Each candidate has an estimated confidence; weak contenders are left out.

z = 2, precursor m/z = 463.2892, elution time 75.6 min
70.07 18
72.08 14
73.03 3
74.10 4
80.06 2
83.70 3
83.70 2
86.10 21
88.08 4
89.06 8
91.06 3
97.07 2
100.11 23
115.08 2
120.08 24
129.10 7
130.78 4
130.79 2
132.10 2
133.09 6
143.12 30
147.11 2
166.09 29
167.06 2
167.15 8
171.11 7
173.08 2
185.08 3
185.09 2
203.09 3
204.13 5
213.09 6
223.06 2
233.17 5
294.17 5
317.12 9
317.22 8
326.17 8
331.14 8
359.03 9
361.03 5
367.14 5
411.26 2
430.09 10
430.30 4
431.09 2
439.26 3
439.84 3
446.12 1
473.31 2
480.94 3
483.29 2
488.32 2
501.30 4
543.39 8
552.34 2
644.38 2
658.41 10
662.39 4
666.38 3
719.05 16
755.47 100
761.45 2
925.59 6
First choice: GLPDLILGK
Confidence: near certain, 99%
Other contenders: -
PTMs: none
Molecular formula: C43H76N10O12
Calculated monoisotopic mass: 924.5644 Da
Precursor mass error: -0.6 ppm
Intensity explained: 48%
Bond coverage: 7 of 8
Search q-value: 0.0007
From protein: Epidermal growth factor receptor substrate 15 (EPS15, P42566)
Protein's organism: Homo sapiens
Neutral mass: 924.564 Da
Residues the ladder does not order: G1-L2
Marked peaks: [(70.07, "immonium P"), (86.10, "immonium L/I"), (129.10, "y1-H2O"), (143.12, "a2"), (147.11, "y1"), (171.11, "b2"), (185.09, "PD-CO internal"), (204.13, "y2"), (213.09, "PD internal"), (317.22, "y3"), (326.17, "LPD internal"), (430.30, "y4"), (439.26, "LPDL internal"), (543.39, "y5"), (552.34, "PDLIL internal"), (658.41, "y6"), (755.47, "y7"), (761.45, "b8-H2O")]

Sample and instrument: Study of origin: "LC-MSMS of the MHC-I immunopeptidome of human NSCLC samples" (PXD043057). The sample was sourced from Homo sapiens. Experimental condition: material: lung tumor tissue; clinical group: non-small cell lung carcinoma; extract: MHC class I immunoprecipitation (W6/32), eluted peptides. Undigested sample; no protease applied. Spectra from orbitrap.